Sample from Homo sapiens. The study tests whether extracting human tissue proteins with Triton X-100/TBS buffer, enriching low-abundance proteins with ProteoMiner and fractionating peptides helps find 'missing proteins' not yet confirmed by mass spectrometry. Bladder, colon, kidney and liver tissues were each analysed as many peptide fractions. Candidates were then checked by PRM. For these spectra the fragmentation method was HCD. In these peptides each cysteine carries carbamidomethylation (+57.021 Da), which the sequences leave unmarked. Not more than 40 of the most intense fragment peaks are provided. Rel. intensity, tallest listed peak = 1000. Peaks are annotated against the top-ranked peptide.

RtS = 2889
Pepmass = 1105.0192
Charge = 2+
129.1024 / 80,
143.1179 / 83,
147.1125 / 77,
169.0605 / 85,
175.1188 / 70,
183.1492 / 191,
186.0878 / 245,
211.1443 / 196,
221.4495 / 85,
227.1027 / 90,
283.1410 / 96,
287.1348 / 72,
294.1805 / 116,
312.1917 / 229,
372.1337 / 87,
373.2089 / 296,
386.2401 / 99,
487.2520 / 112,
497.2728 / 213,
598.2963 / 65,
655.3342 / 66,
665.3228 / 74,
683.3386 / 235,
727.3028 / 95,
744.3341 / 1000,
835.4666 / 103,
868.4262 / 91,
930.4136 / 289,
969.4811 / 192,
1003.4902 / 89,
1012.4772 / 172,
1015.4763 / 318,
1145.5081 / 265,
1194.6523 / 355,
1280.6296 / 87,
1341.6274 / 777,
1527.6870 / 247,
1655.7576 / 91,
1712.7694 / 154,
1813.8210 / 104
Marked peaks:
147.1125	y1
373.2089	y3
487.2520	y4
744.3341	y6
930.4136	y7
1145.5081	y9
1341.6274	y11
1527.6870	y13
1655.7576	y14
1712.7694	y15
1813.8210	y16
1012.4772	y18++
186.0878	b2
283.1410	b3
497.2728	b5
868.4262	b9
129.1024	y1-H2O
727.3028	y6-NH3
169.0605	b2-NH3
665.3228	b7-NH3
183.1492	int(PL-CO)
211.1443	int(PL)
227.1027	int(EP)
287.1348	int(TGQ)
294.1805	int(PLT-H2O)
312.1917	int(PLT)
372.1337	int(PCN)
598.2963	int(PVSQW)
Interpretation: GQPLTGQGEPVSQWPCNPEK [firm]
Mods: only the fixed ones
Elemental formula: C95H145N27O32S
Precursor error: -1.4 ppm
Protein match: Phosphoenolpyruvate carboxykinase [GTP], mitochondrial (PCK2, Q16822)
Residues: 215-234
Protein's organism: Homo sapiens
Residues the ladder does not order: G1-Q2, G8-E9, P10-V11, S12-Q13, P15-C16, P18-E19